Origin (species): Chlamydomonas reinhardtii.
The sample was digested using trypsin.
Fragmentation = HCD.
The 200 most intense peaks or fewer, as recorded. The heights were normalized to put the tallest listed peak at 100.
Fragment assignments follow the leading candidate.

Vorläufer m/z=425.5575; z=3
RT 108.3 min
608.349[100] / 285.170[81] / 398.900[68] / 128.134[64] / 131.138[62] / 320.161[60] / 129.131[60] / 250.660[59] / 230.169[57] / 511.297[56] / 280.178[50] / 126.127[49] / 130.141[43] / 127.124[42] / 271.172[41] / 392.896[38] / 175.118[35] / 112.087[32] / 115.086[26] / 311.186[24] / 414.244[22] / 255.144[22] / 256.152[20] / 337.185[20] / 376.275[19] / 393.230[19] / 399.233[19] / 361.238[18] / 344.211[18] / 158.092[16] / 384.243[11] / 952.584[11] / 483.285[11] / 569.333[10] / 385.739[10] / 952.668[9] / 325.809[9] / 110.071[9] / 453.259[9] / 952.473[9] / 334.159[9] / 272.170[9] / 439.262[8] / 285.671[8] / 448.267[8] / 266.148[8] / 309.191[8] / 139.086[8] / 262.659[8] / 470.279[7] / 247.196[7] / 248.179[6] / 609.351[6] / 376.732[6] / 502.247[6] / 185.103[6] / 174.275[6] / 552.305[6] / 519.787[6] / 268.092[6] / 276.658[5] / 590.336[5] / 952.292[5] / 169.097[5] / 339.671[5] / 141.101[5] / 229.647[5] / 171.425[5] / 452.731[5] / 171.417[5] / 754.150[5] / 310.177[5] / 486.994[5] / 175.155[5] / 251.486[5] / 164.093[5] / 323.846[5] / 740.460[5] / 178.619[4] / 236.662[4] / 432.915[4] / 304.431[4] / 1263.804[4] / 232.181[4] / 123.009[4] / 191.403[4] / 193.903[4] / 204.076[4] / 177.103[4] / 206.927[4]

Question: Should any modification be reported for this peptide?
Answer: Yes: a TMT 6/10/11-plex tag on the N-terminus and phosphorylation on S4.

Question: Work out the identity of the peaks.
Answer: 175.118 = y1+ | 272.170 = y2+ | 414.244 = y4+ | 511.297 = y5+ | 256.152 = y5++ | 608.349 = y6+ | 344.211 = b2+ | 250.660 = b3++ | 334.159 = b4++ | 502.247 = b8++ | 158.092 = y1-NH3+ | 255.144 = y2-NH3+ | 483.285 = b3-NH3+ | 569.333 = b4-H3PO4+ | 285.170 = b4-H3PO4++ | 453.259 = b8-H3PO4++ | 392.896 = p-H3PO4+++ | 141.101 = internal PA-CO | 169.097 = internal PA | 266.148 = internal PPA | 337.185 = internal PPAA | 112.087 = immonium R-NH3 | 230.169 = cleaved tag | 126.127 = reporter ion | 127.124 = reporter ion | 128.134 = reporter ion | 129.131 = reporter ion | 130.141 = reporter ion | 131.138 = reporter ion | 285.671 = b4-H3PO4++ M+1 | 393.230 = p-H3PO4+++ M+1 | 609.351 = y6+ M+1

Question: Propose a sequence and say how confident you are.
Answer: (+229.16)-GGRS(+79.97)PPAAPR
Confidence: 0.99
Other possibilities: n/a

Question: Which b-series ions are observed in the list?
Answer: b2, b3, b4 and b8.

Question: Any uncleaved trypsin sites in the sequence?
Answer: After R3; 1 in total.

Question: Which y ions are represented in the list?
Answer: y1, y2, y4, y5 and y6.